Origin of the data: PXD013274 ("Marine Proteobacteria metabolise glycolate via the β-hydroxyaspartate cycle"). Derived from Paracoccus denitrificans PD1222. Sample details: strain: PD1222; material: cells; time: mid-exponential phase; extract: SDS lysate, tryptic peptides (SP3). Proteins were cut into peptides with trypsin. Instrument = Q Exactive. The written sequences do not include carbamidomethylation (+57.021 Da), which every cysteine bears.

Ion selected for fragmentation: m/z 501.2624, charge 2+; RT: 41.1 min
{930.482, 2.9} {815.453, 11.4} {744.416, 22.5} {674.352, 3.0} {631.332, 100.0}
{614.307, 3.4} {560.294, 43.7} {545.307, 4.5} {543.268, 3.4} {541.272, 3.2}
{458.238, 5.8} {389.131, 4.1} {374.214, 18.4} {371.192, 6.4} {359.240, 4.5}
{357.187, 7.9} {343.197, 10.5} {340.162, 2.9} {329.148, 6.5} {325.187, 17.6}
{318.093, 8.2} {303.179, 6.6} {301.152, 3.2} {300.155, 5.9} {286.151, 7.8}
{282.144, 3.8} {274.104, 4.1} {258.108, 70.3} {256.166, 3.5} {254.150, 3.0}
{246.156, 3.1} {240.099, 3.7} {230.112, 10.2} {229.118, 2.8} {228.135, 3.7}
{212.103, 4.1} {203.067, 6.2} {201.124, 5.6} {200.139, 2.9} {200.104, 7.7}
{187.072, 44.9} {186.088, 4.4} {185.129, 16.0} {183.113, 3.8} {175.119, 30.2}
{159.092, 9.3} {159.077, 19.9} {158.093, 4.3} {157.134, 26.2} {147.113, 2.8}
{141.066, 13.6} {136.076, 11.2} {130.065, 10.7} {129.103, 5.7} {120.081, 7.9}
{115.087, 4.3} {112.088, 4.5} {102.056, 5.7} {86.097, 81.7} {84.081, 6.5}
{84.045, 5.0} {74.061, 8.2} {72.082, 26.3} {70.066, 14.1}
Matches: {"ADAIAWAQR": "confident"}
Modifications: none
Elemental formula: C44H68N14O13
Monoisotopic mass: 1000.5090 Da
Explained intensity: 72%
Bonds covered: 8 of 8
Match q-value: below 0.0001
Taxon: Paracoccus denitrificans
Observed mass: 1000.510 Da
Fragment matches: 84.05 -> immonium Q-NH3, 86.10 -> immonium L/I, 112.09 -> immonium R-NH3, 157.13 -> int(AI-CO), 158.09 -> y(1)-NH3, 159.08 -> a(2), 159.09 -> immonium W, 175.12 -> y(1), 185.13 -> int(AI), 187.07 -> b(2), 200.10 -> int(AQ), 230.11 -> a(3), 240.10 -> b(3)-H2O, 256.17 -> int(AIA), 258.11 -> b(3), 286.15 -> y(2)-NH3, 300.16 -> int(DAI), 303.18 -> y(2), 343.20 -> a(4), 357.19 -> y(3)-NH3, 371.19 -> b(4), 374.21 -> y(3), 543.27 -> y(4)-NH3, 560.29 -> y(4), 614.31 -> y(5)-NH3, 631.33 -> y(5), 744.42 -> y(6), 815.45 -> y(7), 930.48 -> y(8)
Probable co-eluting peptide: ATRPDWTEADIAR, 3+, precursor 501.25. Ions: 246.16 -> y(2), 359.24 -> y(3), 541.27 -> b(5), 545.31 -> y(5), 674.35 -> y(6)